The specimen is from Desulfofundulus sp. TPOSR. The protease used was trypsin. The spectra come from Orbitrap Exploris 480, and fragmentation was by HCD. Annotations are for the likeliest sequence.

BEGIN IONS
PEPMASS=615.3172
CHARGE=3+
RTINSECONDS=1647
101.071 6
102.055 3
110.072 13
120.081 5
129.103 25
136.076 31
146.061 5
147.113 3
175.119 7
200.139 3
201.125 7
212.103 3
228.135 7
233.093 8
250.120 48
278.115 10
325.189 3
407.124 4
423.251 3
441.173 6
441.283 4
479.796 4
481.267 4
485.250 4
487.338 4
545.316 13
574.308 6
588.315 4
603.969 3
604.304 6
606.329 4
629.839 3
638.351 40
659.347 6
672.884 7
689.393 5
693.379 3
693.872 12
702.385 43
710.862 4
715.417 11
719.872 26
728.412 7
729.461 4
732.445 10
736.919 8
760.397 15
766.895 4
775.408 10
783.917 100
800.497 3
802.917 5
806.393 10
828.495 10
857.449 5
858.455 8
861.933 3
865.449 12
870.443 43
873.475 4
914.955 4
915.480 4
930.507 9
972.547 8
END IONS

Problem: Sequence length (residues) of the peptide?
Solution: 14 residues.

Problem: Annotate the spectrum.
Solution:
147.113,y1 +K
689.393,y6
423.251,y7++ +R
479.796,y8++ +L
545.316,y9++ +M
638.351,y10++ +W
702.385,y11++ +Q
783.917,y12++ +Y
865.449,y13++ +Y
278.115,b2 +NY
441.173,b3 +Y
129.103,y1-H2O
200.139,y3-NH3++
629.839,y10-NH3++
693.379,y11-H2O++
693.872,y11-NH3++
775.408,y12-NH3++
250.120,a2
201.125,int SL
101.071,Q immonium
102.055,E immonium
136.076,Y immonium

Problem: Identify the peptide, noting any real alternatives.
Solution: NYYQWMLRGESLRK (99%)